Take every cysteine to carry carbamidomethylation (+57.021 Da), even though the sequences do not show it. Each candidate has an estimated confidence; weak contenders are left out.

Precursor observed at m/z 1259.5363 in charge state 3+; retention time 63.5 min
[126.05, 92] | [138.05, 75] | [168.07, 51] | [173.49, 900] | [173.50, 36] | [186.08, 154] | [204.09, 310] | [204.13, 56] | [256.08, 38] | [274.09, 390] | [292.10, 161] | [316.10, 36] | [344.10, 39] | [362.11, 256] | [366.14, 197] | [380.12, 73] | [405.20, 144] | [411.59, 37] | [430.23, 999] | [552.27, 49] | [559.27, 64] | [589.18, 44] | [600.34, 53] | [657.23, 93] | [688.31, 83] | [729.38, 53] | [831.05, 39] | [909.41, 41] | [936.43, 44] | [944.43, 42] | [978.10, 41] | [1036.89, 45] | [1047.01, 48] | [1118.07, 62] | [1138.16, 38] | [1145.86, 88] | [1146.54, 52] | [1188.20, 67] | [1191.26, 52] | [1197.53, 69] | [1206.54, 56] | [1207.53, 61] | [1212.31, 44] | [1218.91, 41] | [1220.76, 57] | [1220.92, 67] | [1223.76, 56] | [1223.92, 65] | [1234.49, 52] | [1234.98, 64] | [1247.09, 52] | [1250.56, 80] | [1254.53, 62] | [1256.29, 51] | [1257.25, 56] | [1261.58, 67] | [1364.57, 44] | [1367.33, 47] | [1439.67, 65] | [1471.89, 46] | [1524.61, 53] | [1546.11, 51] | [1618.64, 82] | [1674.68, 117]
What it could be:
1) SSGDVLETFNFLENADDSDEDEENDM[Oxidation]IEGIPEGK 90%
Modifications: oxidation on M26
Monoisotopic mass: 3775.5690 Da
Intensity explained: 21%
Bonds covered: 8 of 33
Species: Homo sapiens
Precursor neutral mass: 3775.587 Da
Fragment assignments: 204.13: y2, 430.23: y4, 559.27: b6, 600.34: y6, 688.31: b7, 729.38: y7, 936.43: b9, 1439.67: b13

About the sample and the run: The sample was prepared from Homo sapiens. The study maps GalNAc-type O-glycosylation and glycosaminoglycan (GAG) attachment sites on neuronal proteins. These runs analyse GAG-glycopeptides from the secretome of wild-type SH-SY5Y neuroblastoma cells, used to identify GAG attachment sites, for example on Chromogranin A. Sample details: strain: SH-SY5Y; material: conditioned culture medium (secretome); genotype: wild type; medium: serum-free RPMI. Protease: trypsin. Mass spectrometer: Orbitrap Fusion. Fragmentation method: HCD.